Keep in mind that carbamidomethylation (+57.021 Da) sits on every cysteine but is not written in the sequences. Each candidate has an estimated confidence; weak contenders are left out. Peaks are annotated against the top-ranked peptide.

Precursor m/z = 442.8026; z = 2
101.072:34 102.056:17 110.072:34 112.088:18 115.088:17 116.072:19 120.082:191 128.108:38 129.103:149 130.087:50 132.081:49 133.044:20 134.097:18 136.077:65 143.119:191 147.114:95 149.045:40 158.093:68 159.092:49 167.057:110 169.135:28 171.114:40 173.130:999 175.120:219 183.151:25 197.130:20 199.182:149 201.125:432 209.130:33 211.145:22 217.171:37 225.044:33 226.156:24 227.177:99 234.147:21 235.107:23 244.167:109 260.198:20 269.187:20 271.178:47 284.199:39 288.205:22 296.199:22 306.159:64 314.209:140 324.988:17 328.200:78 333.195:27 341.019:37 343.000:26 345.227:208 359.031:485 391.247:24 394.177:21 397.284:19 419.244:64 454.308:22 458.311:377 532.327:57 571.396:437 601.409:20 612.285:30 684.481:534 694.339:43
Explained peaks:
  175.120 y1 +R
  288.205 y2 +I
  345.227 y3 +G
  458.311 y4 +L
  571.396 y5 +L
  684.481 y6 +L
  201.125 b2 +SL
  314.209 b3 +L
  158.093 y1-NH3
  271.178 y2-NH3
  328.200 y3-NH3
  296.199 b3-H2O
  173.130 a2
  143.119 int(LG-CO)
  171.114 int(LG)
  199.182 int(LL-CO)
  227.177 int(LL)
  284.199 int(LLG)
  397.284 int(LLLG)
  112.088 immonium R-NH3
Peptide: SLLLLGIR
Estimated confidence: near certain, 99%
Other contenders: n/a
PTMs: none
Chemical formula: C41H77N11O10
Monoisotopic mass: 883.5855 Da
Precursor error: +5.8 ppm
Explained intensity: 64%
Bond coverage: 6 of 7
From protein: Pentafunctional AROM polypeptide (ARO1, Q5AME2)
Species: Candida albicans
Neutral mass: 883.591 Da
Stretches of unproven order: S1-L2

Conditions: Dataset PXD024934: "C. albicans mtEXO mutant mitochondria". The analysed material came from Candida albicans. The sample: material: isolated mitochondria; extract: FASP trypsin digest. Digestion of the proteins employed trypsin. Instrument used: LTQ Orbitrap Elite. Fragmentation used: HCD.